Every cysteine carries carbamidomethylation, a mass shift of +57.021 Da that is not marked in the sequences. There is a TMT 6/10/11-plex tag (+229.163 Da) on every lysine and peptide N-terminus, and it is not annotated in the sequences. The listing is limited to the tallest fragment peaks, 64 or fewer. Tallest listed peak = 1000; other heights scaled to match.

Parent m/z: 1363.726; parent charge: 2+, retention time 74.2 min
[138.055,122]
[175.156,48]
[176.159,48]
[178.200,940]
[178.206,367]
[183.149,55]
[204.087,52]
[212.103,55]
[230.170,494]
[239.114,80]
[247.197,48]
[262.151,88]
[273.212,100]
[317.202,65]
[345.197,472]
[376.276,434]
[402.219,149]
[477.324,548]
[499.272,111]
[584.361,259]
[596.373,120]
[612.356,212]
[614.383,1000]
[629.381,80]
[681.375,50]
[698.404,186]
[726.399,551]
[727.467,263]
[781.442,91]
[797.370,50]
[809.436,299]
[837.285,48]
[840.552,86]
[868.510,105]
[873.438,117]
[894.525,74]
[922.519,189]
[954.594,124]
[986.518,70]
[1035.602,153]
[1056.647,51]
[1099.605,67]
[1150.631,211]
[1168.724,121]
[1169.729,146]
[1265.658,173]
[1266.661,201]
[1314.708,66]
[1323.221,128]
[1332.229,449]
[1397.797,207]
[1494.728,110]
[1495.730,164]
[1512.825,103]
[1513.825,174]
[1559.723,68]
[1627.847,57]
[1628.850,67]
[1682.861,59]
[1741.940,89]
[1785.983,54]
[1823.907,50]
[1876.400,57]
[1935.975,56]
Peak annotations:
mz,ion
230.170,whole tag
239.114,internal HT
317.202,a1
345.197,b1
376.276,y1
402.219,b2
477.324,y2
499.272,b3
584.361,a4
596.373,y3-H2O
612.356,b4
614.383,y3
698.404,a5
726.399,b5
727.467,y4
809.436,b6-CH4SO
840.552,y5
873.438,b6
922.519,b7-CH4SO
954.594,y6
986.518,b7
1035.602,b8-CH4SO
1099.605,b8
1150.631,b9-CH4SO
1168.724,y8
1169.729,y8+i
1265.658,b10-CH4SO
1266.661,b10-CH4SO+i
1397.797,y11
1494.728,b13-CH4SO
1495.730,b13-CH4SO+i
1512.825,y12
1513.825,y12+i
1627.847,y13
1628.850,y13+i
1935.975,b17-CH4SO
Rank 1: DGPLNM[Oxidation]ILDDGGDLTNLIHTK
Probability correct: 0.99
Matched intensity: 69% | Precursor neutral mass: 2725.437 Da | Order not shown by the fragments: G11-D13, L14-T15

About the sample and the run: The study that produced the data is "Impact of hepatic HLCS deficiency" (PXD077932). Sample species: Mus musculus. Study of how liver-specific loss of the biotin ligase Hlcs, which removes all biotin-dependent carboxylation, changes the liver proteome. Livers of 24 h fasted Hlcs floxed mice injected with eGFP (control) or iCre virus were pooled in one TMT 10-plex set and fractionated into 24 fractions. Sample conditions: run type: fraction series; material: liver; genotype: Hlcs floxed; time: 24 h fasted; tmt mix: eGFP-injected control and iCre-injected Hlcs liver knockout; fraction: 4. For digestion, trypsin was used. Setup: Orbitrap Fusion Lumos, HCD.